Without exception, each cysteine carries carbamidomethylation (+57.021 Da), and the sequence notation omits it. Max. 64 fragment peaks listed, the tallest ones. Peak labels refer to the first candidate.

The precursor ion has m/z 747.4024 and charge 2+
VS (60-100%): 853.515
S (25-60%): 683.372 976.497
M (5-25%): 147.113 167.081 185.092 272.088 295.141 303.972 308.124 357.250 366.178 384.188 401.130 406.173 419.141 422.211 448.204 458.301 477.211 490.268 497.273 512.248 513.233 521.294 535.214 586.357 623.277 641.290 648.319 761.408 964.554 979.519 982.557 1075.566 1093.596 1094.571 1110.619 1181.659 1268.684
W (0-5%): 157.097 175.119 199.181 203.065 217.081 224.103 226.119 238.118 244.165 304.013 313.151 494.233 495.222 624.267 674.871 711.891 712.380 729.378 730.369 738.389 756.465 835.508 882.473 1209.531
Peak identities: 147.11: y1; 357.25: y3; 458.30: y4; 586.36: y5; 756.47: y7; 853.52: y8; 982.56: y9; 1110.62: y10; 1181.66: y11; 1268.68: y12; 683.37: y13²⁺; 711.89: y14²⁺; 226.12: b3; 313.15: b4; 384.19: b5; 512.25: b6; 641.29: b7; 835.51: y8-H2O; 964.55: y9-H2O; 1093.60: y10-NH3; 295.14: b4-H2O; 366.18: b5-H2O; 494.23: b6-H2O; 495.22: b6-NH3; 623.28: b7-H2O; 624.27: b7-NH3; 157.10: PS-CO internal; 167.08: PS-H2O internal; 185.09: PS internal; 497.27: PGIQT internal; 513.23: PSAQE internal
Best hit: AGPSAQEPGIQTPLK [99%]
Modified residues: none | Calculated monoisotopic mass: 1492.7886 Da | From protein: C-Jun-amino-terminal kinase-interacting protein 4 (SPAG9, A0A3Q1NAH5) | Position in protein: 1252-1266 | Taxon: Bos taurus | Observed mass: 1492.790 Da | Stretches of unproven order: G9-I10, P13-L14

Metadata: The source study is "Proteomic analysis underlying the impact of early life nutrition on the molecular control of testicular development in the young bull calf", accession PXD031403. Sample organism: Bos taurus. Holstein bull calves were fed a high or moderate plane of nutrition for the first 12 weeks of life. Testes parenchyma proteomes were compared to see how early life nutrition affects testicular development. Recorded for this sample: material: testes parenchyma. Enzyme: trypsin. Instrument: Q Exactive, HCD.